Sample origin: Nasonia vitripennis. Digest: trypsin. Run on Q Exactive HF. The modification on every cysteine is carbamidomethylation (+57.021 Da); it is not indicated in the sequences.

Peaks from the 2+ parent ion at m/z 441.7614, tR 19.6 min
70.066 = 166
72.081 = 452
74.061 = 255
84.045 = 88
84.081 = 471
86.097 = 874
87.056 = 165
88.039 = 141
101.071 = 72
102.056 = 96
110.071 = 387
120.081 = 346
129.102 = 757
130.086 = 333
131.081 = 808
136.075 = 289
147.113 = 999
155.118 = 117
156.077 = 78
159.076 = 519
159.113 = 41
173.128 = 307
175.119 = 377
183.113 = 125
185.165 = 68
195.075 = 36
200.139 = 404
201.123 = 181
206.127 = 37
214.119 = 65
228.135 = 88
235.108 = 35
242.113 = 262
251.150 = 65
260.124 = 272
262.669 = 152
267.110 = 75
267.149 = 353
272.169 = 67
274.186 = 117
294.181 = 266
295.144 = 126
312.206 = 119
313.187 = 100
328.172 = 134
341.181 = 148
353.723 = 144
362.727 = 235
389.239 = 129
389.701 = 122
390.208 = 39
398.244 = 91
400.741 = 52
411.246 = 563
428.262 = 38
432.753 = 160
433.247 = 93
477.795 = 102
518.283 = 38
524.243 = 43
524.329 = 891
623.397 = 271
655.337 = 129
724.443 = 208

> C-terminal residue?
R, that is, arginine.

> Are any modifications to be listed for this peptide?
The answer is no.

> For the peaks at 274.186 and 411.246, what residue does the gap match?
The gap is 137.060, which matches histidine (H), residue mass 137.059.

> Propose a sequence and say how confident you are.
SATVLHVR
Estimated confidence: 99%

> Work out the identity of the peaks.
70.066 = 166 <?>
72.081 = 452 <imm V>
74.061 = 255 <imm T>
84.045 = 88 <?>
84.081 = 471 <?>
86.097 = 874 <imm L/I>
87.056 = 165 <?>
88.039 = 141 <?>
101.071 = 72 <?>
102.056 = 96 <?>
110.071 = 387 <imm H>
120.081 = 346 <?>
129.102 = 757 <?>
130.086 = 333 <?>
131.081 = 808 <a2>
136.075 = 289 <?>
147.113 = 999 <?>
155.118 = 117 <?>
156.077 = 78 <?>
159.076 = 519 <b2>
159.113 = 41 <?>
173.128 = 307 <internal TV-CO>
175.119 = 377 <y1>
183.113 = 125 <internal TV-H2O>
185.165 = 68 <?>
195.075 = 36 <?>
200.139 = 404 <?>
201.123 = 181 <internal TV>
206.127 = 37 <?>
214.119 = 65 <?>
228.135 = 88 <?>
235.108 = 35 <?>
242.113 = 262 <b3-H2O>
251.150 = 65 <internal LH>
260.124 = 272 <b3>
262.669 = 152 <y4 2+>
267.110 = 75 <?>
267.149 = 353 <?>
272.169 = 67 <?>
274.186 = 117 <y2>
294.181 = 266 <?>
295.144 = 126 <?>
312.206 = 119 <y5 2+>
313.187 = 100 <?>
328.172 = 134 <?>
341.181 = 148 <b4-H2O>
353.723 = 144 <y6-H2O 2+>
362.727 = 235 <y6 2+>
389.239 = 129 <y7-H2O 2+>
389.701 = 122 <?>
390.208 = 39 <?>
398.244 = 91 <y7 2+>
400.741 = 52 <?>
411.246 = 563 <y3>
428.262 = 38 <?>
432.753 = 160 <parent-H2O 2+>
433.247 = 93 <parent-NH3 2+>
477.795 = 102 <?>
518.283 = 38 <?>
524.243 = 43 <?>
524.329 = 891 <y4>
623.397 = 271 <y5>
655.337 = 129 <?>
724.443 = 208 <y6>

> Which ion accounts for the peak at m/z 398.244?
What appears at m/z 398.244 is y7 2+, namely the last 7 residues (ATVLHVR), charge 2+.

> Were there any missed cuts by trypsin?
Missed cleavages: none.

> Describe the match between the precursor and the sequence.
The expected m/z is 441.7614, making the error -0.1 ppm.

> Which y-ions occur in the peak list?
y1, y2, y3, y4, y5, y6 and y7.